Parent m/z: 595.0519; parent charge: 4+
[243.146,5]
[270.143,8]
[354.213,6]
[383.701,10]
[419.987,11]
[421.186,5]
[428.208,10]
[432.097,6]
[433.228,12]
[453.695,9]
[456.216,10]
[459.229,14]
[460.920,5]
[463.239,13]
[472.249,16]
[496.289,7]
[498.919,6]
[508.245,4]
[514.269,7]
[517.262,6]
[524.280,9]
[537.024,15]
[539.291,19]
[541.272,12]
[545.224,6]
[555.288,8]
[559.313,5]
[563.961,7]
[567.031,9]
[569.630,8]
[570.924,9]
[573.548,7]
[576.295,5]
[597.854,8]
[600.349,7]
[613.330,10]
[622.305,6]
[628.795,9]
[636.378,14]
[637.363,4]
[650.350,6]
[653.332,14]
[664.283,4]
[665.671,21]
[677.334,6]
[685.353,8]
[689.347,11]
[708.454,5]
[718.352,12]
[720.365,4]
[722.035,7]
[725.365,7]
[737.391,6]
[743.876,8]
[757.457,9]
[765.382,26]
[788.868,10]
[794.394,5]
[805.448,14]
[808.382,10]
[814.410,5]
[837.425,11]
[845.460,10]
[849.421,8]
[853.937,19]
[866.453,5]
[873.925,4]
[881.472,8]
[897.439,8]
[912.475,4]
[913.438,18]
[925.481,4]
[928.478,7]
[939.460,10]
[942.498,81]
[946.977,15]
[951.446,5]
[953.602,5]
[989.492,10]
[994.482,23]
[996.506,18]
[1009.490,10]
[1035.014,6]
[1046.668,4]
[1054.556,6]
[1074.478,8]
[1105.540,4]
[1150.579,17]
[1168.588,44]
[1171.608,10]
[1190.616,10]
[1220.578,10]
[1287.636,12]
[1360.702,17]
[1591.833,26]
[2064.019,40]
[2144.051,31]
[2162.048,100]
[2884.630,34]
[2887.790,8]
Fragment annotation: y7 845.460 | y8 +P 942.498 | y10 +PE 1168.588 | y12^2 +GQ 677.334 | y15^2 +PQK 853.937 | y15^3 569.630 | y17^2 +GE 946.977 | y20 +PAT 2162.048 | b11^2 541.272 | b14^2 +QPE 718.352 | b17^2 +PAK 866.453 | y4-NH3 514.269 | y8-NH3 925.481 | y8-NH3^2 463.239 | y10-H2O 1150.579 | y10-NH3^2 576.295 | y14-H2O 1591.833 | y20-H2O 2144.051 | b6-H2O 524.280 | b7-H2O 653.332 | int(PAT) 270.143 | int(PQK) 354.213 | int(PQKGQ) 539.291
Possible identities:
1) SKPATGEPQKGQPEPAKDQQQK, probability 90%
Precursor error: -10.4 ppm
Intensity explained: 39%
Bond coverage: 9 of 21
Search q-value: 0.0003
Protein match: RNA-binding protein 28 (RBM28, Q9NW13)
Position in protein: 601-622
Residues the ladder does not order: S1-K2, P3-T5, G6-E7, P8-K10, P13-E14, A16-K17, D18-K22

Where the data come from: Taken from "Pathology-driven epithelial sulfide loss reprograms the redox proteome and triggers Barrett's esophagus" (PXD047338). Species sampled: Homo sapiens. Proteins were proteolysed with trypsin. The instrument in this experiment was timsTOF Pro 2.